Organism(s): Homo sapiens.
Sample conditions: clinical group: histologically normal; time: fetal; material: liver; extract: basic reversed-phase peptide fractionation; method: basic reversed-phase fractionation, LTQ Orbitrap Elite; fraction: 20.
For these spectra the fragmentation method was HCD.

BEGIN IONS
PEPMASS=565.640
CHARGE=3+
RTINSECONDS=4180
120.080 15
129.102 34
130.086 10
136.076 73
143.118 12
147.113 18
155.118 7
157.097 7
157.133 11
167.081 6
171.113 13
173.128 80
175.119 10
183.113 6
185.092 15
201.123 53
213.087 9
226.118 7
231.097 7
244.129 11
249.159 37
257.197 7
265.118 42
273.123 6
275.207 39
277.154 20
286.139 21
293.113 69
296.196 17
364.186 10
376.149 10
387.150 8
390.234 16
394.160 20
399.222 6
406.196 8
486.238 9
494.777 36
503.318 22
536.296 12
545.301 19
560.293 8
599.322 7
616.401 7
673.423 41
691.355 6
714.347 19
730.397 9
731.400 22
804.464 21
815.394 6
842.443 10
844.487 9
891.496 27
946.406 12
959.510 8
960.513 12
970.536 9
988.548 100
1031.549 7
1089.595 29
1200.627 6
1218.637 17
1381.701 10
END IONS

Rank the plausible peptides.
LSIYETPSMGLLDKK
Match confidence: 99%

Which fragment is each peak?
* 988.548 = y9
* 173.128 = a2
* 136.076 = imm. Y
* 293.113 = int YE
* 201.123 = b2
* 265.118 = int YE-CO
* 673.423 = y6
* 275.207 = y2
* 249.159 = int IY-CO
* 494.777 = y9++
* 129.102 = y1-H2O
* 1089.595 = y10
* 891.496 = y8
* 503.318 = y4
* 286.139 = int TPS
* 804.464 = y7
* 277.154 = int IY
* 394.160 = int YET
* 545.301 = y10++
* 147.113 = y1
* 1218.637 = y11
* 296.196 = b3-H2O
* 390.234 = y3
* 185.092 = int PS
* 171.113 = int GL
* 536.296 = y10-H2O++
* 143.118 = int GL-CO
* 244.129 = int DK
* 130.086 = y1-NH3
* 1381.701 = y12
* 376.149 = int YET-H2O
* 364.186 = int SIY
* 970.536 = y9-H2O
* 486.238 = int PSMGL
* 213.087 = int ET-H2O
* 406.196 = int IYE
* 616.401 = y5
* 599.322 = int PSMGLL
* 157.097 = int PS-CO
* 231.097 = int ET
* 257.197 = y2-H2O
* 183.113 = b2-H2O
* 691.355 = y12++
* 1200.627 = y11-H2O
* 399.222 = int GLLD
* 167.081 = int PS-H2O

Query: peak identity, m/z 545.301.
The peak at m/z 545.301 comes from y10++, that is, the last 10 residues (TPSMGLLDKK), charge 2+.

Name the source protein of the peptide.
Eukaryotic translation initiation factor 3 subunit B (EIF3B, P55884), residues 446 to 460.

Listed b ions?
b2.